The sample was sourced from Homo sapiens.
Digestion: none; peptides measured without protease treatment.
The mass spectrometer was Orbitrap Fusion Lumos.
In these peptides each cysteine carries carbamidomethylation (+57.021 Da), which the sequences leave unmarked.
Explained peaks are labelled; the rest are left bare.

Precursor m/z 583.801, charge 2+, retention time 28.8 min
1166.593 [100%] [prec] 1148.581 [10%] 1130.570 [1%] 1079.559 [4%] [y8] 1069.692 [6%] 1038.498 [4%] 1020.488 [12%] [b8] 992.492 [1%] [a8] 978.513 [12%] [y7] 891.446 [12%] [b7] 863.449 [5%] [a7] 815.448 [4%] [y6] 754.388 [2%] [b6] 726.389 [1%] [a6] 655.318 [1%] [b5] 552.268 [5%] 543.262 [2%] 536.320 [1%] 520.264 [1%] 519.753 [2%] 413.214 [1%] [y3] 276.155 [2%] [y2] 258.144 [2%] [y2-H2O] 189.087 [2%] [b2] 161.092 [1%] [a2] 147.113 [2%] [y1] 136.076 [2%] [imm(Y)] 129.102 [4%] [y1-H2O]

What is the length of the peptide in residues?
9 residues in total.

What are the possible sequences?
STYFRVHEK 99%

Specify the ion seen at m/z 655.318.
The ion b5 accounts for m/z 655.318: the first 5 residues (STYFR), charge 1+.

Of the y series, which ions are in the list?
y1, y2, y3, y6, y7 and y8.

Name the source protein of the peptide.
Zinc finger protein 627 (ZNF627, Q7L945), residues 431 to 439.

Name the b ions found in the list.
b2, b5, b6, b7 and b8.